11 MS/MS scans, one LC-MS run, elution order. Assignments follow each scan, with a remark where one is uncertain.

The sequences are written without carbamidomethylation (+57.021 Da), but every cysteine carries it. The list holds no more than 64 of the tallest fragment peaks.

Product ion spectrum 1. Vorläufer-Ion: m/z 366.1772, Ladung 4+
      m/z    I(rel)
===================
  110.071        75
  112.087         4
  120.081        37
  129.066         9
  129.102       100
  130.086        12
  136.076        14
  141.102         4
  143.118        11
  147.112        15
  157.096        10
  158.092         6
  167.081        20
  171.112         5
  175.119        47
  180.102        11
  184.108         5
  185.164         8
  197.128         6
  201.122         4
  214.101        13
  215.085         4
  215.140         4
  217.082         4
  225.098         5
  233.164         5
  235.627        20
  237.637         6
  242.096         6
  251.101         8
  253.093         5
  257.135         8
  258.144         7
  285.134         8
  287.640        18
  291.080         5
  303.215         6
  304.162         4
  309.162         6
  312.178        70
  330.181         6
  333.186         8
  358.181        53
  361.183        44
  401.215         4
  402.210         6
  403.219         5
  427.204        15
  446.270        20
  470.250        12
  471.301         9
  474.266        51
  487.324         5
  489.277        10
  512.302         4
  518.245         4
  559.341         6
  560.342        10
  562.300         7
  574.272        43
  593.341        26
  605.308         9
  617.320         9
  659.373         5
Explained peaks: y1 = 175.119; y2 = 303.215; y5 = 659.373; y1-NH3 = 158.092; y6-NH3++ = 403.219; imm. H = 110.071; imm. R-NH3 = 112.087; imm. Y = 136.076
Match: QCVDHYNEIKR
Assignment confidence: fairly confident

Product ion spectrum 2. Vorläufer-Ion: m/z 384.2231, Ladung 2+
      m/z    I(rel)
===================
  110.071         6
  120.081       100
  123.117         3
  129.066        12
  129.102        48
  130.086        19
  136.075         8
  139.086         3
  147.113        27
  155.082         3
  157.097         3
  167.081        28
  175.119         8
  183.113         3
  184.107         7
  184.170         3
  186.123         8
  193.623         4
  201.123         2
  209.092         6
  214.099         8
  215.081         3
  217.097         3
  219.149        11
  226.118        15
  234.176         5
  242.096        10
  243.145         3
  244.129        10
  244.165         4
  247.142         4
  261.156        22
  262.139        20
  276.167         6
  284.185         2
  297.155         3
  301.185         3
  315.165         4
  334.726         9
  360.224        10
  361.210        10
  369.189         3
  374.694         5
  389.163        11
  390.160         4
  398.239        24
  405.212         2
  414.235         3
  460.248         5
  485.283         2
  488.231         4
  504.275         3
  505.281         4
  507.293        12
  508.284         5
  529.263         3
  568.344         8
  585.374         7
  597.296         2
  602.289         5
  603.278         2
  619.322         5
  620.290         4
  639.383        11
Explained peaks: y1 = 147.113; y2 = 244.165; y3 = 301.185; y4 = 398.239; y6 = 568.344; y7 = 639.383; b2 = 129.066; y1-H2O = 129.102; y1-NH3 = 130.086
Match: GAAGLPGPK
Assignment confidence: confident
Further peaks fit a co-eluting peptide: GKEVDNFVDK [z=3] - b2 = 186.123; y2 = 262.139; b3 = 315.165; y3 = 361.210; b4 = 414.235; b5 = 529.263

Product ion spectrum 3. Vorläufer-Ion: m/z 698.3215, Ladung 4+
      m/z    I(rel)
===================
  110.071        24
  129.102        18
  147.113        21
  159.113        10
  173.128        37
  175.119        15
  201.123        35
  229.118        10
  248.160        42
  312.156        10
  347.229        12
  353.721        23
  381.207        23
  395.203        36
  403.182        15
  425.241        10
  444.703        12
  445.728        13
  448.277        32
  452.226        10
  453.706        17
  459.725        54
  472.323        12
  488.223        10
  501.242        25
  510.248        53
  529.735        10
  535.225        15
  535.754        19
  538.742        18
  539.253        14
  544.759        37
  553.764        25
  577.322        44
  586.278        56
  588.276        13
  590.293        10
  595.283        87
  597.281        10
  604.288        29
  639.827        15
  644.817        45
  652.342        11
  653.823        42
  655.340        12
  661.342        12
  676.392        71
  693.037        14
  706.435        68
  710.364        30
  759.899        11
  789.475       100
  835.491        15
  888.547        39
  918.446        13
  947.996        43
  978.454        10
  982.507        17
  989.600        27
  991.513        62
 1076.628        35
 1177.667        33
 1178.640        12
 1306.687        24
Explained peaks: y1 = 175.119; y4 = 472.323; y6 = 706.435; y6++ = 353.721; y7 = 835.491; y17++ = 978.454; a2 = 159.113; imm. H = 110.071
Match: VSNPDNHAPYSEGDEDDLEPHAIIR
Assignment confidence: fairly confident
Further peaks fit a co-eluting peptide: LSGGHSLHETSTVLVETVTK [z=3] - y1 = 147.113; b2 = 201.123; y2 = 248.160; y3 = 347.229; y4 = 448.277; b5 = 452.226; y5 = 577.322; b7 = 652.342; y6 = 676.392; y7 = 789.475; y8 = 888.547; b9 = 918.446; y11 = 1177.667

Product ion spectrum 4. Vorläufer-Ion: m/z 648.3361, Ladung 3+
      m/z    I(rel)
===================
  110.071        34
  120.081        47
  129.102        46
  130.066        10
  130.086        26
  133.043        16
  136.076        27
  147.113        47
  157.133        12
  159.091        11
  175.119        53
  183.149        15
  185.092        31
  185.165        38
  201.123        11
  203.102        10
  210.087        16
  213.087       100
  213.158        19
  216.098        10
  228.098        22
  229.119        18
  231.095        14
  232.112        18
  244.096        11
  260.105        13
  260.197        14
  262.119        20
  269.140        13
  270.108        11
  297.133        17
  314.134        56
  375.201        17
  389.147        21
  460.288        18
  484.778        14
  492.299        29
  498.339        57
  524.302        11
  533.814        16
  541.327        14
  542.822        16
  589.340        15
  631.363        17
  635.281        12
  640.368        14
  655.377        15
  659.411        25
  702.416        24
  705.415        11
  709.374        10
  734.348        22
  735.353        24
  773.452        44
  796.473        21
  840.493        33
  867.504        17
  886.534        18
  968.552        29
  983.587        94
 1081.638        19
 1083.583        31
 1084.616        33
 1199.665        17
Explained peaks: y1 = 147.113; y2 = 260.197; y7 = 659.411; y8 = 796.473; y9 = 867.504; y10 = 968.552; y10++ = 484.778; y11 = 1081.638; y11++ = 541.327; y13++ = 655.377; y1-H2O = 129.102; y1-NH3 = 130.086; b3-H2O = 228.098; imm. H = 110.071; imm. C(cam) = 133.043
Match: GSTECVEVLTAHGASALIK
Assignment confidence: fairly confident

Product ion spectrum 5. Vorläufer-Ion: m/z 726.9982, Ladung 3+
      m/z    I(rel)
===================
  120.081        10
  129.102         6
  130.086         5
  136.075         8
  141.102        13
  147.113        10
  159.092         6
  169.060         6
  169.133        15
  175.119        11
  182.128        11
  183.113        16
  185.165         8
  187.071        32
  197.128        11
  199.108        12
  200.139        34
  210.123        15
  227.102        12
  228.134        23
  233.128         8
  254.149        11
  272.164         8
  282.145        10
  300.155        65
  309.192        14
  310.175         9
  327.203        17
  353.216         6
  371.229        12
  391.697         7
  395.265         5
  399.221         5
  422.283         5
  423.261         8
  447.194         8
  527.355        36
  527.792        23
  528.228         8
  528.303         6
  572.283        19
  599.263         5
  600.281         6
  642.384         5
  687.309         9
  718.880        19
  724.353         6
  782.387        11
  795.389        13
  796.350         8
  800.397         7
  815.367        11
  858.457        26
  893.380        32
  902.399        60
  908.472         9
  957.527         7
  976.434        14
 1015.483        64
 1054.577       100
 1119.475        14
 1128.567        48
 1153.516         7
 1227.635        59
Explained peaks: y1 = 147.113; y7 = 893.380; y7++ = 447.194; y9 = 1119.475; b6 = 600.281; b8 = 800.397; y1-H2O = 129.102; y1-NH3 = 130.086; b8-H2O = 782.387; a2 = 141.102; imm. Y = 136.075; imm. W = 159.092
Match: APASLCVTPYPEPSECSWK
Assignment confidence: fairly confident
Further peaks fit a co-eluting peptide: QVVILSQDSFYR [z=2] - y1 = 175.119; b2 = 228.134; b3 = 327.203; y4 = 572.283; y5 = 687.309; y6 = 815.367; y7 = 902.399; y8 = 1015.483; y9 = 1128.567; y10 = 1227.635

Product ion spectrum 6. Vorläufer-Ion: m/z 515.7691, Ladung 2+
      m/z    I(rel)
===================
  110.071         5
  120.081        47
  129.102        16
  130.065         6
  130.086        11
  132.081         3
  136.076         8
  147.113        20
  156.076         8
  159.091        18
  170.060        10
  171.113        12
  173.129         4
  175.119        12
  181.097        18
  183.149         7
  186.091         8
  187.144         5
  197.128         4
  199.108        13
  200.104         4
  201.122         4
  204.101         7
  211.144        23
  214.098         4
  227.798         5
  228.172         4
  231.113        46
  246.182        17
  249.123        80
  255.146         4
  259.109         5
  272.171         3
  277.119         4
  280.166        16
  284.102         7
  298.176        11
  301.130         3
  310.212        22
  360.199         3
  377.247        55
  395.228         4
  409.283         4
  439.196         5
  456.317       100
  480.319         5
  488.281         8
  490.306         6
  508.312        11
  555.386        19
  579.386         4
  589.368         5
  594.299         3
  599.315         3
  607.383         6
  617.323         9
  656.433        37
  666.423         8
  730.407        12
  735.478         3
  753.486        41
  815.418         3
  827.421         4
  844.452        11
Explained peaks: y1 = 175.119; y4 = 488.281; y5 = 617.323; y6 = 730.407; y7 = 844.452; b2 = 301.130; y5-H2O = 599.315; y7-NH3 = 827.421; b2-NH3 = 284.102; imm. W = 159.091
Match: WNIEELAR
Assignment confidence: fairly confident
Further peaks fit a co-eluting peptide: EFPTVPLVK [z=2] - y1 = 147.113; y2 = 246.182; b2 = 277.119; y4 = 456.317; y5 = 555.386; y6 = 656.433; y7 = 753.486

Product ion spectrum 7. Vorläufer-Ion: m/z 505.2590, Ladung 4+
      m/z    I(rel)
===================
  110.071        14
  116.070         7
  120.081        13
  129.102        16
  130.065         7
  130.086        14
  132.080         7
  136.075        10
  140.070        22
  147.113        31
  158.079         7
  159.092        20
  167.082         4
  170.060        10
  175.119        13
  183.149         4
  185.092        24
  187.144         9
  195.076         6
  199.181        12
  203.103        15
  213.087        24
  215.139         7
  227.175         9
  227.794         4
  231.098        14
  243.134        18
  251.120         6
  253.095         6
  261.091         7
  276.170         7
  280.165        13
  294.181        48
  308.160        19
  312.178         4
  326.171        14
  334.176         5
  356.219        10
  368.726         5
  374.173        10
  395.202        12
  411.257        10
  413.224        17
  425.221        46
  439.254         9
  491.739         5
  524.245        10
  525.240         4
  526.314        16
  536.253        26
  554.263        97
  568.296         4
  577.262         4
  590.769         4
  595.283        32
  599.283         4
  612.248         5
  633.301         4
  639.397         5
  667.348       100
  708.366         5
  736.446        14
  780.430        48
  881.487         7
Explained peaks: y1 = 175.119; y3 = 395.202; y4 = 524.245; y5 = 595.283; y6 = 708.366; b2 = 253.095; b5 = 612.248; b8++ = 491.739; b10++ = 599.283; b10-NH3++ = 590.769; imm. H = 110.071; imm. Y = 136.075
Match: HDMLDKEISQLIAEGYR
Assignment confidence: fairly confident

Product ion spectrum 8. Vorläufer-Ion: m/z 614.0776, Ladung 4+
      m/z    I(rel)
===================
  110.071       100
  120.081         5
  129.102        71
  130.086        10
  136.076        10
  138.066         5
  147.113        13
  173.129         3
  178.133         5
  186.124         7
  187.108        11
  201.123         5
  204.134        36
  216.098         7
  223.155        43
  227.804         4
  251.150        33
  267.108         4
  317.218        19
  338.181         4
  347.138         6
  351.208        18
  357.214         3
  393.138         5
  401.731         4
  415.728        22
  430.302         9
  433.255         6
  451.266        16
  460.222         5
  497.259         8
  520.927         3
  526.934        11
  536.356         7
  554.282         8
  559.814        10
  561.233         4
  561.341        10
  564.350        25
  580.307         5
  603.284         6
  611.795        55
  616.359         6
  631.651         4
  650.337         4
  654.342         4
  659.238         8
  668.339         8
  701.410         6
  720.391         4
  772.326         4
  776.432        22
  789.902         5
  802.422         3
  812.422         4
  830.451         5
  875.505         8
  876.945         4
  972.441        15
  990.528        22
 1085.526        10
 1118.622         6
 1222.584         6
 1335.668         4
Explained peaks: y1 = 147.113; y2 = 204.134; y3 = 317.218; y4 = 430.302; y5 = 561.341; y7 = 776.432; y8 = 875.505; y9 = 990.528; y10 = 1118.622; y10++ = 559.814; y11++ = 616.359; y14++ = 812.422; y15++ = 876.945; b2 = 251.150; b3 = 338.181; b4 = 451.266; b5 = 564.350; b6 = 701.410; b6++ = 351.208; b7 = 830.451; b7++ = 415.728; b8++ = 497.259; b9++ = 554.282; b10 = 1222.584; b10++ = 611.795; b11 = 1335.668; b11++ = 668.339; b13++ = 789.902; b13+++ = 526.934; b16+++ = 631.651; y1-H2O = 129.102; y1-NH3 = 130.086; y2-H2O = 186.124; y2-NH3 = 187.108; b4-H2O = 433.255; b10-NH3++ = 603.284; a2 = 223.155; a5 = 536.356; int. IS-CO = 173.129; int. IS = 201.123; int. SQ = 216.098; int. HE = 267.108; int. SQM = 347.138; int. DIK = 357.214; int. YND = 393.138; int. SQML = 460.222; imm. H = 110.071; imm. Y = 136.076
Match: HISLLHEYNDIKDVSQMLLGK
Assignment confidence: confident

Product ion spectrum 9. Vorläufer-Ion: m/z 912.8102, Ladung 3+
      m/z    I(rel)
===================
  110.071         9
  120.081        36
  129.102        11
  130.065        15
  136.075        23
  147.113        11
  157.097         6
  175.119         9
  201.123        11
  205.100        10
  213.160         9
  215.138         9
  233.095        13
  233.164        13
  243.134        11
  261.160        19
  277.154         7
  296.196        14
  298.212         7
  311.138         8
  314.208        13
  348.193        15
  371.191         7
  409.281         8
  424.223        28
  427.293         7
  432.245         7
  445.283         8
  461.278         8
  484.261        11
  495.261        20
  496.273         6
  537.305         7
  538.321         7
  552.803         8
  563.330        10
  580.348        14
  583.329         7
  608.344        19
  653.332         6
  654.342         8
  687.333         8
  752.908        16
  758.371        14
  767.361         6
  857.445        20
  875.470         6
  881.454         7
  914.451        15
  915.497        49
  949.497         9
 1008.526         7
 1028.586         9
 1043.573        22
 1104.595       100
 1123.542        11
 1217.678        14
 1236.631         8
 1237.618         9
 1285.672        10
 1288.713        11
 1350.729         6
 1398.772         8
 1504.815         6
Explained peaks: y1 = 175.119; y7 = 875.470; y9 = 1043.573; y12 = 1350.729; y14 = 1504.815; y14++ = 752.908; a2 = 201.123; imm. H = 110.071; imm. F = 120.081
Match: DLEQALAVFSGTPGGLHPALCSLNLR
Assignment confidence: tentative

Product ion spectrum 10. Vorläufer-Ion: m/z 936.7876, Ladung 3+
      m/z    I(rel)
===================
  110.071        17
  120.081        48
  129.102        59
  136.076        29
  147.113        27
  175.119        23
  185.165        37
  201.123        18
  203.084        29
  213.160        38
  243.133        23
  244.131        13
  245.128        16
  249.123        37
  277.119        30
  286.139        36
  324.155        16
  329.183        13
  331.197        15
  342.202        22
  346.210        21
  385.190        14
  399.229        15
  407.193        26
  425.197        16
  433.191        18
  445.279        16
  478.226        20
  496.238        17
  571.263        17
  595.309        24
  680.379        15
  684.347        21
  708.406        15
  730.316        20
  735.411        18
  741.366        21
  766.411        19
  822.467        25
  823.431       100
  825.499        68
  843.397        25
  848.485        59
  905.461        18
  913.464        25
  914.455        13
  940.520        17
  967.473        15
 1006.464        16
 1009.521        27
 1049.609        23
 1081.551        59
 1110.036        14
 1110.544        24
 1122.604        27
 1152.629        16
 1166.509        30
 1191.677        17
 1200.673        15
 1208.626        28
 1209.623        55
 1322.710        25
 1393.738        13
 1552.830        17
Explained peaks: y1 = 147.113; y9 = 1009.521; y10 = 1122.604; y13 = 1393.738; b5 = 571.263; b5++ = 286.139; b6 = 684.347; b7 = 741.366; b9 = 967.473; y1-H2O = 129.102; y21-H2O++ = 1110.544; b4-NH3 = 425.197; imm. Y = 136.076
Match: MRGPELGPETSMEGDVLDTLEALGYK
Assignment confidence: fairly confident
Further peaks fit a co-eluting peptide: EFMPPGLQELIPFVKPAPIDQEPSK [z=3] - b2 = 277.119; y3 = 331.197; y8 = 913.464; y10 = 1081.551; y14 = 1552.830

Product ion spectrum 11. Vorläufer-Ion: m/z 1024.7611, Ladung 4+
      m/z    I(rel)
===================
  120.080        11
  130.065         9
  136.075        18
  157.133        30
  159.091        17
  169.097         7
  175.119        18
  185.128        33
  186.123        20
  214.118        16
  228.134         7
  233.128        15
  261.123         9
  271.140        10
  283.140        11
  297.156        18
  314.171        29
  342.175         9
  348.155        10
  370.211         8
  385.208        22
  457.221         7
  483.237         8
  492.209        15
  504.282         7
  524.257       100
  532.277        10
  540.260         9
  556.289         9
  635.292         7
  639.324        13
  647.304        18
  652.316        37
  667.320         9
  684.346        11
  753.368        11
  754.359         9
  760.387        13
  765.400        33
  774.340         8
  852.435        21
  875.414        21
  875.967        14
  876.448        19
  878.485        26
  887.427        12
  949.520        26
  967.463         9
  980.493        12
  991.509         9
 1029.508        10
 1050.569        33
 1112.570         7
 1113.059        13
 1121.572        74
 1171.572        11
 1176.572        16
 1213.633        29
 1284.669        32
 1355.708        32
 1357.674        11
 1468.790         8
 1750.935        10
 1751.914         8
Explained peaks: y1 = 175.119; y4 = 524.257; y5 = 652.316; y6 = 765.400; y7 = 878.485; y8 = 949.520; y9 = 1050.569; y10 = 1213.633; y11 = 1284.669; y12 = 1355.708; y13 = 1468.790; y16 = 1750.935; y16++ = 875.967; y19++ = 991.509; y21++ = 1121.572; b2 = 185.128; b3 = 314.171; b4 = 385.208; b5 = 532.277; b6 = 647.304; b7 = 760.387; b8 = 875.414; b11 = 1171.572; y5-NH3 = 635.292; y21-H2O++ = 1112.570; y21-NH3++ = 1113.059; a2 = 157.133; a5 = 504.282; int. PA = 169.097; int. VN-CO = 186.123; int. VN = 214.118; int. VQ = 228.134; int. PY-CO = 233.128; int. PY = 261.123; int. GVN = 271.140; int. PAN = 283.140; int. PAQ = 297.156; int. NVQ = 342.175; int. EAF = 348.155; int. GVNV = 370.211; int. WGVN = 457.221; int. PAQW = 483.237; int. PYSGS = 492.209; int. PAQWG = 540.260; int. PAQWGV = 639.324; imm. F = 120.080; imm. Y = 136.075; imm. W = 159.091
Match: ALEAFDLDPAQWGVNVQPYSGSPANLAAYTALLQPHDR
Assignment confidence: confident

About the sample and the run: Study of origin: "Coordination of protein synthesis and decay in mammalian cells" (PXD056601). In terms of species, the sample is from Mus musculus. Protease for the digest: trypsin. Spectra from Orbitrap Exploris 480, fragmentation method HCD.